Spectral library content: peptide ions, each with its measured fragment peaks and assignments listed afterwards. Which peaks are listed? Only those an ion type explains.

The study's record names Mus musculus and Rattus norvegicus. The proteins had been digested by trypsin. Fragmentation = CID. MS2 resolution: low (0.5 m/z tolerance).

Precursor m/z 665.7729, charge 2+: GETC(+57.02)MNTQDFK
294.1	39	y2+
409.2	27	y3+
430.2	9	b4-H2O+
522.2	21	y8++
537.3	14	y4+
561.2	10	b5-H2O+
563.7	74	y9-H2O++
572.7	100	y9++
579.1	13	b5+
621.2	11	y5-NH3+
638.5	59	y5+
639.4	25	y5+ isotope
675.2	6	b6-H2O+
734.4	9	y6-H2O+
735.3	11	y6-NH3+
752.3	70	y6+
776.2	6	b7-H2O+
777.3	8	b7-NH3+
883.4	67	y7+
904.2	14	b8-H2O+
922.3	10	b8+
1019.4	17	b9-H2O+
1037.2	21	b9+
1043.4	37	y8+
1144.5	11	y9+
1166.5	7	b10-H2O+
1184.4	8	b10+
Assignment confidence: 99%

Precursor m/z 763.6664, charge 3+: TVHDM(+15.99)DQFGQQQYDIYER
304.2	9	y2+
467.2	42	y3+
495.7	9	b8++
579.5	14	b10-H2O++
580.3	17	y4+
588.3	20	b10++
643.4	20	b11-H2O++
650.4	29	y10++
652.3	20	b11++
695.3	68	y5+
696.4	13	y5+ isotope
707.6	35	b12-H2O++
716.4	72	b12++
723.9	27	y11++
798.1	42	b13++
843.3	36	b7+
855.4	30	b14++
858.4	100	y6+
859.4	23	y6+ isotope
903.1	15	b15-H2O++
912.1	30	b15++
986.5	59	y7+
987.5	25	y7+ isotope
990.4	40	b8+
991.4	14	b8+ isotope
993.8	10	b16++
1047.4	23	b9+
1048.5	12	b9+ isotope
1058.2	21	b17++
1114.6	20	y8+
1175.5	22	b10+
1176.5	12	b10+ isotope
1299.7	12	y10+
1303.6	13	b11+
Assignment confidence: 99%

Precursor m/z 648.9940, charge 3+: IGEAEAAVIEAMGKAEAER
300.2	3	b3+
371.2	4	b4+
500.2	2	b5+
571.3	3	b6+
575.3	5	y5+
602.9	20	y11++
688.0	40	y13++
723.5	58	y14++
788.1	65	y15++
823.6	84	y16++
888.2	45	y17++
891.3	2	y8+
916.6	100	y18++
962.4	3	y9+
Assignment confidence: 99%